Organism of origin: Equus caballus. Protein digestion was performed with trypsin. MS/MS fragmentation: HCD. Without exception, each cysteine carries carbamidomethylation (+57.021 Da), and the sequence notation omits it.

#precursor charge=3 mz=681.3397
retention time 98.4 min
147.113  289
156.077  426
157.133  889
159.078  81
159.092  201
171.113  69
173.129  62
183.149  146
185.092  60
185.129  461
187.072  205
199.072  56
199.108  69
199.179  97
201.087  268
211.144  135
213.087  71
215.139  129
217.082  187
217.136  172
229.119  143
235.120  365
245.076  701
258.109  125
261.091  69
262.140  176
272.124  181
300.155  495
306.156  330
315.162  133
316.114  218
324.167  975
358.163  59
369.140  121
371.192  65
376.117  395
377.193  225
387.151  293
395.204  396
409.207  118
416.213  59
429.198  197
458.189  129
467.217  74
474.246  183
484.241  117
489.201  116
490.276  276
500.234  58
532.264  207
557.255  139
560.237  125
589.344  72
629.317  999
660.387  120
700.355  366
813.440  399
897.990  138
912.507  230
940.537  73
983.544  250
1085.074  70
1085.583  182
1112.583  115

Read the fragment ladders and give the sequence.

Converting the precursor at m/z 681.3397 (3+) to neutral mass gives 2040.997 Da.

y series, reading in from the C-terminus, initial value water plus a proton (19.018):
y1 156.077: +137.059 = H
y3 324.167: +168.090 = possibly A + P (order not shown)
y4 395.204: +71.037 = A
y5 532.264: +137.060 = H
y6 629.317: +97.053 = P
y7 700.355: +71.038 = A
y8 813.440: +113.085 = L/I
y9 912.507: +99.067 = V
y10 983.544: +71.037 = A
y11 1112.583: +129.039 = E
Spacing between the final y ion and MH+: 929.42 = a stretch of undetermined residues

b ions, from the N-terminus, starting at a proton (1.007):
b2 185.129: +184.122 = possibly A + L/I (order not shown)
b3 300.155: +115.026 = D
b4 429.198: +129.043 = E
b5 560.237: +131.039 = M

From b 560.237, y 1112.583 and the neutral mass: 370.19 = a stretch of undetermined residues

What the steps support is [gap 184.122]DEM[gap 370.19]EAVLAPHA[gap 168.090]H; they leave the rest open. Each L may be isoleucine.

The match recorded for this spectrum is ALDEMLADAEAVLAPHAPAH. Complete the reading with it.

184.122 = AL (calculated 184.121)
370.19 = LADA (calculated 370.185)
168.090 = PA (calculated 168.090)
Calculated mass 2040.994 Da; observed 2040.997 Da.

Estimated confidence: 0.99
Assignments: y1+ at 156.077, y3+ at 324.167, y4+ at 395.204, y5+ at 532.264, y6+ at 629.317, y6++ at 315.162, y7+ at 700.355, y8+ at 813.440, y9+ at 912.507, y10+ at 983.544, y11+ at 1112.583, b2+ at 185.129, b3+ at 300.155, b4+ at 429.198, b5+ at 560.237, y3-H2O+ at 306.156, y4-H2O+ at 377.193, a2+ at 157.133, int AD-CO at 159.078, int AV at 171.113, int AD at 187.072, int AE at 201.087, int DE-CO at 217.082, int LD at 229.119, int PH at 235.120, int DE at 245.076, int ADA at 258.109, int EM at 261.091, int AEA at 272.124, int DAE at 316.114, int LDE at 358.163, int LADA at 371.192, int DEM at 376.117, int ADAE at 387.151, int PHAPA at 474.246, int LDEM at 489.201